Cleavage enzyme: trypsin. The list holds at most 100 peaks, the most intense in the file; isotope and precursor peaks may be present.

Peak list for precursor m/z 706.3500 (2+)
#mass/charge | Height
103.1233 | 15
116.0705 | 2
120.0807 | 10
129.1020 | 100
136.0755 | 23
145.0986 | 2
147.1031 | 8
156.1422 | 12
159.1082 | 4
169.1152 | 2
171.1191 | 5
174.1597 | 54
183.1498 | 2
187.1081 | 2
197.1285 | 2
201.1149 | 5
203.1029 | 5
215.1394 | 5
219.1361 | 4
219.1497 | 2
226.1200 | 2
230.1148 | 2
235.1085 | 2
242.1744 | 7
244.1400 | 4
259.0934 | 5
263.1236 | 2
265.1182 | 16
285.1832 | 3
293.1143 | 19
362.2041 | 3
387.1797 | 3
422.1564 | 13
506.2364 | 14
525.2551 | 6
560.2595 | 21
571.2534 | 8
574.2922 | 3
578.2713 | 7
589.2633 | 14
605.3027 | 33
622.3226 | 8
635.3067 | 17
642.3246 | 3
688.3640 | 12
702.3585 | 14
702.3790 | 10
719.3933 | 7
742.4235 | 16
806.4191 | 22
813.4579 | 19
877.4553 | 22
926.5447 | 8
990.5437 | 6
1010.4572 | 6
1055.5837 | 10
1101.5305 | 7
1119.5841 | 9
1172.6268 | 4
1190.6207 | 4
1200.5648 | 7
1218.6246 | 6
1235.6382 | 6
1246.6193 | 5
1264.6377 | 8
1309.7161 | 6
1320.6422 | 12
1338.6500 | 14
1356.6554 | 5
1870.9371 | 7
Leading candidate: YEELASLGNM[Oxidation]IR (prob. 90%)
Chemical formula: C60H98N16O21S | Calculated mass: 1410.6813 Da | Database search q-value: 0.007 | Measured neutral mass: 1410.685 Da | Residues whose order the peaks leave open: Y1-E2, L7-R12
Peaks accounted for: y6 719.39, y7 806.42, y8 877.46, y9 990.54, y10 1119.58, b2 293.11, b3 422.16, y6-NH3 702.36, y7-CH4SO 742.42, y8-CH4SO 813.46, y9-CH4SO 926.54, y10-CH4SO 1055.58, a2 265.12, Y immonium 136.08